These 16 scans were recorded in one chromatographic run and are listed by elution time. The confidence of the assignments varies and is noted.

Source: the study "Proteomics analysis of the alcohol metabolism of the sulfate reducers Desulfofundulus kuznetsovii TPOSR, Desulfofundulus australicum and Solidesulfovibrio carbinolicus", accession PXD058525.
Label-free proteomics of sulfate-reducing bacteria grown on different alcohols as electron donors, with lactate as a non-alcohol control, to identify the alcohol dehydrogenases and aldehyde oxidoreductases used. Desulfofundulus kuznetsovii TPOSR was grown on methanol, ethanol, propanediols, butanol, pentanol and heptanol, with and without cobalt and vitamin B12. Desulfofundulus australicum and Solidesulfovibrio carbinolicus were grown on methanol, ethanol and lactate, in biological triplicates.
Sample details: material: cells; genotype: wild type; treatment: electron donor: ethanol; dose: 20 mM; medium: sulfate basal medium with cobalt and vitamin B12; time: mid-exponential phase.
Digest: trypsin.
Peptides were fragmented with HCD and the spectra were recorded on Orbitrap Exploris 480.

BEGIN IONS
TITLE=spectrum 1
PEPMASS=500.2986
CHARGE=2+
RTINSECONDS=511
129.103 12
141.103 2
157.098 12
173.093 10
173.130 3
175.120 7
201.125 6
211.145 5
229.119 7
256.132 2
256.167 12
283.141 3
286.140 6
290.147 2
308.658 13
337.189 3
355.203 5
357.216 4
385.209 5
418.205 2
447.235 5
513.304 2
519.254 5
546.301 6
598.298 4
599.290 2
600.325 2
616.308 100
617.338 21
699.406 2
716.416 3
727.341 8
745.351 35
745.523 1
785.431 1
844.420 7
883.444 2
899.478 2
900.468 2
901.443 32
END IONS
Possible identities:
- LGDKVSVKPG | leaning, 80%
- none of these | doubtful, 20%
Peak annotations: y2 (173.093); b3 (286.140); b5 (513.304); b7 (699.406)

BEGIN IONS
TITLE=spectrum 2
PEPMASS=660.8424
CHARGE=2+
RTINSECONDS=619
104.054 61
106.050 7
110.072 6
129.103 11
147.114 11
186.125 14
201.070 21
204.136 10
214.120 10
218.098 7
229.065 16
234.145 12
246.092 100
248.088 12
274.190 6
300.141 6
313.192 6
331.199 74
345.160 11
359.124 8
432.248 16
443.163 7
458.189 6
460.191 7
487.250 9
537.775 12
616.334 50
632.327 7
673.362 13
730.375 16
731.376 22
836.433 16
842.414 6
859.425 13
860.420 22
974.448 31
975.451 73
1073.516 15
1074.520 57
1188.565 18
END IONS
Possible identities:
- FVTHYAAAGAQGK | fairly confident, 95%
Intensity explained: 12% | Cleavages seen: 6 of 12 | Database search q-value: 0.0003 | Order not fixed by the main ion series: F1-V2, A6-Q11
Peak annotations: imm(H) (110.072); y1-H2O (129.103); y1 (147.114); y2-H2O (186.125); y2 (204.136); y10++ (487.250); y11++ (537.775); y8 (673.362); y9 (836.433)

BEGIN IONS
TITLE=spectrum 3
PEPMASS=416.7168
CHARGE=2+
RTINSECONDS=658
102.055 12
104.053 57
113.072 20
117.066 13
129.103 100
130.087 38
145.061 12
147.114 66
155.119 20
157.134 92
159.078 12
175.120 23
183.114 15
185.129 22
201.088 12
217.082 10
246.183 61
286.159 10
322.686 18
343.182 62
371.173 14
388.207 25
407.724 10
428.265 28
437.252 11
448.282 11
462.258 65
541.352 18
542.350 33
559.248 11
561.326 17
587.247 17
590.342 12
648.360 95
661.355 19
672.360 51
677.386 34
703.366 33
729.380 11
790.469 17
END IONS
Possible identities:
- GMT(-h2o)VSEVK | fairly confident, 90%
Intensity explained: 46% | Cleavages seen: 6 of 7 | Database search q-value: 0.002 | Order not fixed by the main ion series: S5-E6
Peak annotations: imm(E) (102.055); imm(M) (104.053); y1-H2O (129.103); y1-NH3 (130.087); y1 (147.114); y2 (246.183); y6++ (322.686); a4 (343.182); b4 (371.173); y7++ (388.207); y4 (462.258); y5 (561.326); b6 (587.247)

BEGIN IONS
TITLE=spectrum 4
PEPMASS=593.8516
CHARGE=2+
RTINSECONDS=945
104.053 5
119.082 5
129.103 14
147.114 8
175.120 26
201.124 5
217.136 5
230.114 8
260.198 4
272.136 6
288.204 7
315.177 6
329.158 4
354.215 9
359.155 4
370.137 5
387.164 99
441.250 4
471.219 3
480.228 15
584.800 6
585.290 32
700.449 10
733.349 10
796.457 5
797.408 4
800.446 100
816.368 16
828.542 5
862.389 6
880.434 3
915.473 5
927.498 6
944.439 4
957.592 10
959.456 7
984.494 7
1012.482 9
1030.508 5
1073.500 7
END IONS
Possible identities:
- TQEKPVIMIK | fairly confident, 90%
Intensity explained: 16% | Cleavages seen: 6 of 9 | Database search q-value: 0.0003 | Order not fixed by the main ion series: T1-Q2, P5-I7
Peak annotations: imm(M) (104.053); y1-H2O (129.103); y1 (147.114); b2 (230.114); y2 (260.198); b3 (359.155); y6 (700.449); b7 (796.457); y7 (828.542); b8 (927.498); y8 (957.592)

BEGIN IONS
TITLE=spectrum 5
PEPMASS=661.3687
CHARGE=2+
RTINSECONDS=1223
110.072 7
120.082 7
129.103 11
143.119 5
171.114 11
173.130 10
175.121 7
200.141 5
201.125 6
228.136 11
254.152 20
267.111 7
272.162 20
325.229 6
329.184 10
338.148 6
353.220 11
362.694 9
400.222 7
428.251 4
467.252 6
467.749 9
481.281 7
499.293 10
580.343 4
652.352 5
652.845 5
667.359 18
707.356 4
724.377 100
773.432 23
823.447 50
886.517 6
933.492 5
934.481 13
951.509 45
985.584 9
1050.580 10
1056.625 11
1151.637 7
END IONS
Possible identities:
- VATVQVGPH(ox)ELR | tentative, 55%
- VATVQVGP(ox)HELR | doubtful, 20%
- none of these | doubtful, 25%
Peak annotations (top candidate): imm(H) (110.072); a2 (143.119); b2 (171.114); internal TV-CO (173.130); y1 (175.121); internal VQ-CO (200.141); internal TV (201.125); internal VQ (228.136); b3-H2O (254.152); b3 (272.162); internal TVQ (329.184); b4-H2O (353.220); y6++ (362.694); y3-NH3 (400.222); y8-H2O++ (467.252); y8-NH3++ (467.749); b5-H2O (481.281); b5 (499.293); y5 (667.359); y6-NH3 (707.356); y6 (724.377); y7 (823.447); y8-H2O (933.492); y8-NH3 (934.481); y8 (951.509); y9 (1050.580); y10 (1151.637)

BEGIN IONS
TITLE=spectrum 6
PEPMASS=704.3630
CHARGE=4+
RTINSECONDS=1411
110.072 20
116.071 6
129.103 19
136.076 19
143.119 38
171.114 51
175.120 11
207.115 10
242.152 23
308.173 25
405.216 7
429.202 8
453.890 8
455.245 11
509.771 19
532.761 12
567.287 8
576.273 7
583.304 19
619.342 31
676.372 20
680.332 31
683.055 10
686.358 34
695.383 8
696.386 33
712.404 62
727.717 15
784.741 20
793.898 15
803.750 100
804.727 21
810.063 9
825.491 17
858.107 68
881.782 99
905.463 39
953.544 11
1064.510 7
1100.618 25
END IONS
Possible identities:
- VAAYGGNPIRLDGAVPEDSATRAEVER with an M+1 precursor | leaning, 65%
- VAAYGGN(deam)PIRLDGAVPEDSATRAEVER | doubtful, 25%
Peak annotations (top candidate): imm(Y) (136.076); a2 (143.119); b2 (171.114); y1 (175.120); b3 (242.152); b4 (405.216); internal AEVE (429.202); y12+++ (453.890); y9++ (509.771); y10++ (567.287); y12++ (680.332); y20+++ (727.717); y22+++ (784.741); y15++ (793.898); y23+++ (803.750); y24+++ (858.107); y25+++ (881.782); y26+++ (905.463)

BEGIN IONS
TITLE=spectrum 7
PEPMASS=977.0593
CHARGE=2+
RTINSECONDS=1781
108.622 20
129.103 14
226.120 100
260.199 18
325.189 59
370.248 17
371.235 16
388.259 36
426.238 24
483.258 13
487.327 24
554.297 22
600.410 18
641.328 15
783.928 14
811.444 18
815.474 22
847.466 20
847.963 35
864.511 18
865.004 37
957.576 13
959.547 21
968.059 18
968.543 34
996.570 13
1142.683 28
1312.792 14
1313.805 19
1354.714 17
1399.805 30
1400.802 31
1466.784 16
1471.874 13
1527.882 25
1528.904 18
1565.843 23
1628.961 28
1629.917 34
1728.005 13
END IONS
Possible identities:
- PQVTGASGLGKDELLVQIK | confident, 99%
Intensity explained: 67% | Cleavages seen: 12 of 18 | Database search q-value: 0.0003 | Order not fixed by the main ion series: P1-Q2, G8-L9, G10-K11, D12-L14, I18-K19
Peak annotations: y1-H2O (129.103); b2 (226.120); y2 (260.199); b3 (325.189); y3-H2O (370.248); y3-NH3 (371.235); y3 (388.259); b4 (426.238); b5 (483.258); y4 (487.327); b6 (554.297); y5 (600.410); b7 (641.328); b9 (811.444); b17++ (847.466); b17++ iso1 (847.963); y17++ (864.511); y8 (957.576); precursor-H2O++ (968.059); precursor-NH3++ (968.543); y10 (1142.683); y12 (1312.792); y12 iso1 (1313.805); b15 (1466.784); y15 (1527.882); y17 (1728.005)

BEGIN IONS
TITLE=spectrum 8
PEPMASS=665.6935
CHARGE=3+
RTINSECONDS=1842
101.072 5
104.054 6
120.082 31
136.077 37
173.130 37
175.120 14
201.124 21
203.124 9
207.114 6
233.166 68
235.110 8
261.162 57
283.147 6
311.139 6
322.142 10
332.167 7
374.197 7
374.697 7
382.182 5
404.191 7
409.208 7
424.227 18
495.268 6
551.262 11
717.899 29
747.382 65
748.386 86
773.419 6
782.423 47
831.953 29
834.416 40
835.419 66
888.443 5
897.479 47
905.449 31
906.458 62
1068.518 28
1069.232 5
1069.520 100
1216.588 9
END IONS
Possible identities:
- TVMVEGNYSGQLASLIRR with an M+1 precursor | fairly confident, 90%
Intensity explained: 27% | Cleavages seen: 5 of 17 | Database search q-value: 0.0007 | Order not fixed by the main ion series: T1-V2, G6-R17
Peak annotations: imm(Q) (101.072); imm(M) (104.054); imm(Y) (136.077); a2 (173.130); y1 (175.120); b2 (201.124); b3 (332.167); y13++ (717.899); y14-H2O++ (773.419); y14++ (782.423); y15++ (831.953); y16++ (897.479)

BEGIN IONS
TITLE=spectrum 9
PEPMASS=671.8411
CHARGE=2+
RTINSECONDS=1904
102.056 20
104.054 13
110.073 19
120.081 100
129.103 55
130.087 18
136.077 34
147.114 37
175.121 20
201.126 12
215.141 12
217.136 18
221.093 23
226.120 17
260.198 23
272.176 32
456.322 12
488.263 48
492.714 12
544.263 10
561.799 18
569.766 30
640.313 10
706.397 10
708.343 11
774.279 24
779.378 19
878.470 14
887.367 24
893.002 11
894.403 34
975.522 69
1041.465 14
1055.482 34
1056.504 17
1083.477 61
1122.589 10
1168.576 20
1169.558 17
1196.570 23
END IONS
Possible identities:
- YGFPGDDIPVIK, carrying a sodium ion in place of a proton (+21.982 Da) at an undetermined site | fairly confident, 90%
Peak annotations: imm(F) (120.081); y1-H2O (129.103); y1-NH3 (130.087); imm(Y) (136.077); y1 (147.114); b2 (221.093); y2 (260.198); y4 (456.322); y9++ (488.263); y10++ (561.799); b7 (774.279); y8 (878.470); b8 (887.367); y9 (975.522); b10 (1083.477); y10 (1122.589); a11 (1168.576); b11 (1196.570)

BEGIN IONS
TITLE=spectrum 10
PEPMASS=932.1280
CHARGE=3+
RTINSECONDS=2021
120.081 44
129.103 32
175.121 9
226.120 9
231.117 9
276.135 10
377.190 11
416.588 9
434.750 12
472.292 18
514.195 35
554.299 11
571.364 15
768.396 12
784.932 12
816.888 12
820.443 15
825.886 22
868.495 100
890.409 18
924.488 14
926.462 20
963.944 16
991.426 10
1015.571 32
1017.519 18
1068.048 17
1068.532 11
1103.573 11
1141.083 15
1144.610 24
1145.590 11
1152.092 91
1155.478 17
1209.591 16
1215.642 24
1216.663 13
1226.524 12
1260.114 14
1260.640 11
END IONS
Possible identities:
- GAFTDPATWGEAPQKAEFPAEVPSIR and a sodium ion in place of a proton (+21.982 Da), position not fixed by the fragments | fairly confident, 90%
Peak annotations: imm(F) (120.081); y1 (175.121); internal PQ (226.120); b3 (276.135); b4 (377.190); y8++ (434.750); y4 (472.292); internal PQKAE (554.299); y5 (571.364); y14++ (784.932); b16-H2O++ (816.888); y15++ (820.443); b16++ (825.886); y8 (868.495); b17++ (890.409); y17++ (924.488); precursor-NH3+++ (926.462); b18++ (963.944); y9 (1015.571); y18++ (1017.519); y19++ (1068.048); y20++ (1103.573); y10 (1144.610); y21++ (1152.092); b11 (1155.478); y22++ (1209.591); y11 (1215.642); b12 (1226.524); y23++ (1260.114)

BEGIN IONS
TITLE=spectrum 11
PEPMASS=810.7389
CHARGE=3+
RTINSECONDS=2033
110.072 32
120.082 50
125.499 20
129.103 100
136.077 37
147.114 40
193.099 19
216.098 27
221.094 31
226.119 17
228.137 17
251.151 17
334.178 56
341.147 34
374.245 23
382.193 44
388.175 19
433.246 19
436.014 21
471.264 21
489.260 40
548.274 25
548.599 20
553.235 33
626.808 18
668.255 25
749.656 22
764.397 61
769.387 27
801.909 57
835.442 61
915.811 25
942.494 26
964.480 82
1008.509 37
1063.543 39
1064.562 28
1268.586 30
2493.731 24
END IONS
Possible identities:
- GYLVDPDPQDPAVVEAFQN(deam)GAVK | confident, 98%
Intensity explained: 59% | Cleavages seen: 12 of 22 | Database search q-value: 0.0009 | Order not fixed by the main ion series: G1-Y2, P6-A12, F17-Q18, G20-V22
Peak annotations: imm(F) (120.082); y1-H2O (129.103); imm(Y) (136.077); y1 (147.114); a2 (193.099); b2 (221.094); internal PQ (226.119); internal GAV (228.137); b3 (334.178); internal DPQ (341.147); y4 (374.245); b4 (433.246); y5 (489.260); b5 (548.274); y7 (764.397); y8 (835.442); y9 (964.480); y10 (1063.543); b12 (1268.586)

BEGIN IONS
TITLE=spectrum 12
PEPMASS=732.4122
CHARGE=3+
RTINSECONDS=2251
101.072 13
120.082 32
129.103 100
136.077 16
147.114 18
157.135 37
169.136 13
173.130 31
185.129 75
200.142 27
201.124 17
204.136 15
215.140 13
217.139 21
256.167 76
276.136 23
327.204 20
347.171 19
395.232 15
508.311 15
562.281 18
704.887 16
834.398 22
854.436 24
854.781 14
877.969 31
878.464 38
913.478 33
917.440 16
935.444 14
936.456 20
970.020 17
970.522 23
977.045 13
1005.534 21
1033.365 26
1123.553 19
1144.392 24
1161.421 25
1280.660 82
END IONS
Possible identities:
- LAALAGFAAKPDFDQAVLTFK with an M+1 precursor | fairly confident, 90%
Intensity explained: 68% | Cleavages seen: 9 of 20 | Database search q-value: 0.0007 | Order not fixed by the main ion series: L1-A2, G6-A9, P11-V17, T19-F20
Peak annotations: imm(Q) (101.072); imm(F) (120.082); y1-H2O (129.103); y1 (147.114); a2 (157.135); b2 (185.129); internal AK (200.142); internal LT (215.140); b3 (256.167); internal AGF (276.136); internal AALA (327.204); internal AGFA (347.171); y3 (395.232); y4 (508.311); y12++ (704.887); y16++ (877.969); y16++ iso1 (878.464); y17++ (913.478); y18++ (970.020); y18++ iso1 (970.522); y19++ (1005.534); y11 (1280.660)

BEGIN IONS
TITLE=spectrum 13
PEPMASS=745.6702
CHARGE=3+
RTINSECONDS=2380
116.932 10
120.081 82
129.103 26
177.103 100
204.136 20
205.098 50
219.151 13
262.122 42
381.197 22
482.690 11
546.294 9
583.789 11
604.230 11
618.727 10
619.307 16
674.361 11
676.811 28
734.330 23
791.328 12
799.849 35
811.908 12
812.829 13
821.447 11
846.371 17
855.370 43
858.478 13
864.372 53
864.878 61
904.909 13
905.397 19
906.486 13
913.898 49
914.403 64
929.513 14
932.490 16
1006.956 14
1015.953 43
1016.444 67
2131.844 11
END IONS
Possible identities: no peptide assigned

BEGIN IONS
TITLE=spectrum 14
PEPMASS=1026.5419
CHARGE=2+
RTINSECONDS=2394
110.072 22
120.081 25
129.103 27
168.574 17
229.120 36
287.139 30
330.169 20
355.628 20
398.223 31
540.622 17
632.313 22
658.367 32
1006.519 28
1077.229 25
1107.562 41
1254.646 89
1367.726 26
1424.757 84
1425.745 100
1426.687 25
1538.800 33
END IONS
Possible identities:
- VETGQLGIFTNAYFLGGHK | fairly confident, 90%
Intensity explained: 65% | Cleavages seen: 9 of 18 | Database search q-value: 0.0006 | Order not fixed by the main ion series: V1-E2, G4-L6, N11-Y13, F14-L15, G16-K19
Peak annotations: imm(H) (110.072); imm(F) (120.081); y1-H2O (129.103); b2 (229.120); internal TGQ (287.139); b3 (330.169); y4 (398.223); y6 (658.367); y9 (1006.519); y10 (1107.562); y11 (1254.646); y12 (1367.726); y13 (1424.757)

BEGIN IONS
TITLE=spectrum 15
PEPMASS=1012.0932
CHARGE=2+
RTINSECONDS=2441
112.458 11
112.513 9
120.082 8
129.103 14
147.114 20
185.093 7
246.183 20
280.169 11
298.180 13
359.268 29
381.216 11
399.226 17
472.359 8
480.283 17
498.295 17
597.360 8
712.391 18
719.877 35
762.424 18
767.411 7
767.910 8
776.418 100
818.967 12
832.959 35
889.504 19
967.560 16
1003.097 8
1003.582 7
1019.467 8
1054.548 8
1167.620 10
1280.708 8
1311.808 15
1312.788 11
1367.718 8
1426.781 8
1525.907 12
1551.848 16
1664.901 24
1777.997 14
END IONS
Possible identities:
- PSITVVDVRPEMNLILVK | confident, 99%
Intensity explained: 77% | Cleavages seen: 12 of 17 | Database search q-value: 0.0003 | Order not fixed by the main ion series: P1-S2, V8-R9, P10-N13
Peak annotations: y1-H2O (129.103); y1 (147.114); b2 (185.093); y2 (246.183); b3-H2O (280.169); b3 (298.180); y3 (359.268); b4-H2O (381.216); b4 (399.226); y4 (472.359); b5-H2O (480.283); b5 (498.295); b6 (597.360); b7 (712.391); b13++ (719.877); b14-H2O++ (767.411); b14-NH3++ (767.910); b14++ (776.418); b15++ (832.959); b16++ (889.504); b9 (967.560); precursor-H2O++ (1003.097); precursor-NH3++ (1003.582); b14 (1551.848); b15 (1664.901); b16 (1777.997)

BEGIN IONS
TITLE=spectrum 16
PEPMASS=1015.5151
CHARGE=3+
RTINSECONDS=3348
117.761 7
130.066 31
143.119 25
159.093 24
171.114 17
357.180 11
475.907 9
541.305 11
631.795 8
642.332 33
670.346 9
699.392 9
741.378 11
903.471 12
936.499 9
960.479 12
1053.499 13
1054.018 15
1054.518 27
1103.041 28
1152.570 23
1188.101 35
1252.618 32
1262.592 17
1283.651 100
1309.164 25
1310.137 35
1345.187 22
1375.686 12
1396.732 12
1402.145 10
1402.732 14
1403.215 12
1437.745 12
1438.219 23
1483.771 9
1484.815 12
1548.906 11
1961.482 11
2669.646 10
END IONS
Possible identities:
- AVADALEAVVADDLWSLPSYQEMLFIR + a sodium ion in place of a proton (+21.982 Da) (site open) | fairly confident, 90%
Peak annotations: a2 (143.119); imm(W) (159.093); b2 (171.114); b4 (357.180); b6 (541.305); y10++ (642.332); b7 (670.346); b8 (741.378); y7 (936.499); y15++ (960.479); y17++ (1053.499); y18++ (1103.041); y19++ (1152.570); y20++ (1188.101); y21++ (1252.618); b13 (1262.592); y10 (1283.651); y22++ (1309.164); b14 (1375.686); y11 (1396.732); y12 (1483.771)